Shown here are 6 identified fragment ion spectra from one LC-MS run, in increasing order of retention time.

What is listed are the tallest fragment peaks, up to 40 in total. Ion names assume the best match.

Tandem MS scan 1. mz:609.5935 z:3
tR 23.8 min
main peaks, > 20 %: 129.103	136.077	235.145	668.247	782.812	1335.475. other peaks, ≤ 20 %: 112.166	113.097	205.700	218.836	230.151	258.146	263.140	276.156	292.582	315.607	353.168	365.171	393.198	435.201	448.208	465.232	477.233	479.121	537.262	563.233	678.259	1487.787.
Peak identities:
276.156	y2 +EK
448.208	y4 +GD
563.233	y5 +D
678.259	y6 +D
1335.475	y12
668.247	y12^2
782.812	y14^2 +TK
263.140	b2 +YV
129.103	y1-18
258.146	y2-18
235.145	a2
230.151	internal TK
136.077	imm Y
ID: YVTKPNSDDEDDGDEK
Reliability: high
Elemental formula: C74H111N19O35 | Protein match: Ubiquitin carboxyl-terminal hydrolase 11 (USP11, P51784) | Location: 642-657 | Species: Homo sapiens | Observed mass: 1825.759 Da

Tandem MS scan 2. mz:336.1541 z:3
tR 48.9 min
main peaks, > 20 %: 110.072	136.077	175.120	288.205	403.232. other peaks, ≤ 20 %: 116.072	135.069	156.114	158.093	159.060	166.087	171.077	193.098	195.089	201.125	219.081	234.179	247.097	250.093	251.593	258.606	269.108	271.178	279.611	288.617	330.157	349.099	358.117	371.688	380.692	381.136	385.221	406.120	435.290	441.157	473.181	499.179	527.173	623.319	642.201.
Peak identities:
175.120	y1 +R
288.205	y2 +I
403.232	y3 +D
623.319	y5 +GY
380.692	y6^2 +H
441.157	b4
158.093	y1-17
271.178	y2-17
385.221	y3-18
371.688	y6-18^2
219.081	a2
195.089	internal HG
269.108	internal MH
473.181	internal HGYD
110.072	imm H
136.077	imm Y
ID: DMHGYDIR
Reliability: very high
Elemental formula: C42H63N13O14S | Protein match: Sarcosine dehydrogenase, mitochondrial (SARDH, Q9UL12) | Location: 436-443 | Species: Homo sapiens | Observed mass: 1005.440 Da

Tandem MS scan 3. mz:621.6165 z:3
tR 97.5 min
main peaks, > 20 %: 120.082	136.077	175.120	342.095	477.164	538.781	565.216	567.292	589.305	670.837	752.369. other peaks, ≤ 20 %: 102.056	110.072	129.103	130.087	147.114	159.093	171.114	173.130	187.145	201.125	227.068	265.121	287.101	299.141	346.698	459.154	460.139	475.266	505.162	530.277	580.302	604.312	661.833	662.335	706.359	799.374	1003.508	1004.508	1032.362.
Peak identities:
175.120	y1 +R
346.698	y5^2
538.781	y9^2
589.305	y10^2 +T
670.837	y11^2 +Y
752.369	y12^2 +Y
580.302	y10-18^2
661.833	y11-18^2
227.068	b2-18
342.095	b3-18
505.162	b4-18
102.056	a1
265.121	internal YT
120.082	imm F
136.077	imm Y
662.335	y11-18^2 iso1
ID: EN[Deamidated]DYYTPTGEFRVDR
Reliability: high
Elemental formula: C81H115N21O30 | Protein match: Dolichyl-diphosphooligosaccharide--protein glycosyltransferase subunit STT3A (STT3A, P46977) | Location: 614-628 | Species: Homo sapiens | Observed mass: 1861.828 Da

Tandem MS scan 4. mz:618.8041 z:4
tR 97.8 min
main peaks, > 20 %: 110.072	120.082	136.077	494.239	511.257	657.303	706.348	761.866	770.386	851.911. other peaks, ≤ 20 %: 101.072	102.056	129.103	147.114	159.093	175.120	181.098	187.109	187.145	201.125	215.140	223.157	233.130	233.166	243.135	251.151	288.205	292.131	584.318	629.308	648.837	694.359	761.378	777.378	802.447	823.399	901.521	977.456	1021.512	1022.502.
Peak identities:
147.114	y1 +K
802.447	y7
901.521	y8 +V
584.318	y10^2 +HE
648.837	y11^2 +E
706.348	y12^2 +N[Deamidated]
851.911	y14^2 +YQ
251.151	b2 +HI
494.239	b5 +DGA
657.303	b6 +Y
770.386	b7 +I
129.103	y1-18
761.378	y13-18^2
761.866	y13-17^2
223.157	a2
629.308	a6
292.131	internal YQ
511.257	internal AYIY
101.072	imm Q
102.056	imm E
110.072	imm H
136.077	imm Y
ID: HIDGAYIYQN[Deamidated]EHEVGEAIREK
Reliability: very high
Elemental formula: C108H162N30O37 | Protein match: Aldo-keto reductase family 1 member D1 (AKR1D1, P51857) | Location: 51-71 | Species: Homo sapiens | Observed mass: 2471.187 Da

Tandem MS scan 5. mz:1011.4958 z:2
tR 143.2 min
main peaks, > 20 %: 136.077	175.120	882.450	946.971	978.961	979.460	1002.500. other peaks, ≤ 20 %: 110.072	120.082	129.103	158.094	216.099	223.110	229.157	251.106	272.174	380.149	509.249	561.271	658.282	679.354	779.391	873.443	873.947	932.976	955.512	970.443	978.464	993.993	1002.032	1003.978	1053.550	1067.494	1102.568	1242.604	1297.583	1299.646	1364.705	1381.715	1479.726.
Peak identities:
175.120	y1 +R
509.249	y4 +GNY
679.354	y6 +AV
955.512	y8 +YL
1102.568	y9 +F
1364.705	y11 +YV
1479.726	y12 +D
882.450	y14^2 +QR
946.971	y15^2 +E
658.282	b5
1067.494	b8 +YVF
158.094	y1-17
873.443	y14-18^2
120.082	imm F
136.077	imm Y
873.947	y14-18^2 iso1
ID: EEQRDYVFYLAVGNYR
Reliability: very high
Elemental formula: C92H132N24O28 | Protein match: Mitochondrial fission 1 protein (FIS1, Q9Y3D6) | Location: 68-83 | Species: Homo sapiens | Observed mass: 2020.977 Da

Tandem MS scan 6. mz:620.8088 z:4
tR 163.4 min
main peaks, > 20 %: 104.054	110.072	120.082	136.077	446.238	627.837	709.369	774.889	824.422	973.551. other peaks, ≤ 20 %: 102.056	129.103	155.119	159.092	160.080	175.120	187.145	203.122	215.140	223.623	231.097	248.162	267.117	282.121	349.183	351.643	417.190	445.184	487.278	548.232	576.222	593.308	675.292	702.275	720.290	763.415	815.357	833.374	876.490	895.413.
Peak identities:
175.120	y1 +R
349.183	y3 +SS
446.238	y4 +P
223.623	y4^2
593.308	y5 +F
763.415	y7 +GL
973.551	y9 +PL
487.278	y9^2
627.837	y12^2 +SGH
709.369	y13^2 +Y
774.889	y14^2 +M
824.422	y15^2 +V
720.290	b6
833.374	b7 +L
702.275	b6-18
815.357	b7-18
187.145	internal TL-28
215.140	internal TL
231.097	internal TE
282.121	internal SGH
445.184	internal YSGH
102.056	imm E
104.054	imm M
110.072	imm H
120.082	imm F
136.077	imm Y
ID: MTEEQTLVMYSGHPLGLFPSSR
Reliability: very high
Elemental formula: C109H170N28O34S2 | Protein match: Urocanate hydratase (UROC1, Q96N76) | Location: 148-169 | Species: Homo sapiens | Observed mass: 2479.206 Da

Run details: Material from Homo sapiens was analysed. Sample details: method: Q Exactive, LC-MS/MS. Digestion was done with trypsin. Acquired with HCD fragmentation.